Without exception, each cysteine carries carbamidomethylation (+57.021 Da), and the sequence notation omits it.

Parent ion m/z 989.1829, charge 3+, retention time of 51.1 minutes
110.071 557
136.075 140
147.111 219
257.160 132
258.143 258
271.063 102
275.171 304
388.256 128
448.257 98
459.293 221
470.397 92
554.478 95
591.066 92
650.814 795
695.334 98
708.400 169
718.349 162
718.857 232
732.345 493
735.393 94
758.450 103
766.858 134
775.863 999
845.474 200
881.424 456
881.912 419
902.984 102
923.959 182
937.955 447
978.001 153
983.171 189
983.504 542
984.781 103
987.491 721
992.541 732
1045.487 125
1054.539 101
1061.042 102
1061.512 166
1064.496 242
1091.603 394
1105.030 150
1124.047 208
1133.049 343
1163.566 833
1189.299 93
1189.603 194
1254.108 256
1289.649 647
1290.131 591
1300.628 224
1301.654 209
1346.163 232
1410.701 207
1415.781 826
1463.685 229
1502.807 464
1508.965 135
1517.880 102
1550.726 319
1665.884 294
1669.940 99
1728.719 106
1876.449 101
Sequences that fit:
- (+42.01)-DSAYNTRTIVHYSPNLVFSGIEAIQK	90%
Theoretical neutral mass: 2964.4981 Da | Source protein: Integrin alpha-1 (ITGA1, P56199) | Order taken from the database: D1-I9, P14-N15
Matched peaks: 110.071 is H immonium, 136.075 is Y immonium, 147.111 is y1+, 257.160 is y2-H2O+, 258.143 is y2-NH3+, 275.171 is y2+, 388.256 is y3+, 459.293 is y4+, 650.814 is b11++, 708.400 is y13++, 732.345 is b12++, 758.450 is y7+, 766.858 is b13-H2O++, 775.863 is b13++, 845.474 is y8+, 881.424 is b15++, 937.955 is b16++, 983.171 is p-H2O+++, 983.504 is p-NH3+++, 987.491 is b17++, 992.541 is y9+, 1061.042 is b18++, 1064.496 is b9+, 1091.603 is y10+, 1124.047 is b20-H2O++, 1133.049 is b20++, 1163.566 is b10+, 1189.603 is b21++, 1254.108 is b22++, 1289.649 is b23++, 1300.628 is b11+, 1346.163 is b24++, 1415.781 is y13+, 1463.685 is b12+, 1502.807 is y14+, 1550.726 is b13+, 1665.884 is y15+

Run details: Organism: Homo sapiens. The digest was prepared with trypsin. The data were collected using HCD fragmentation.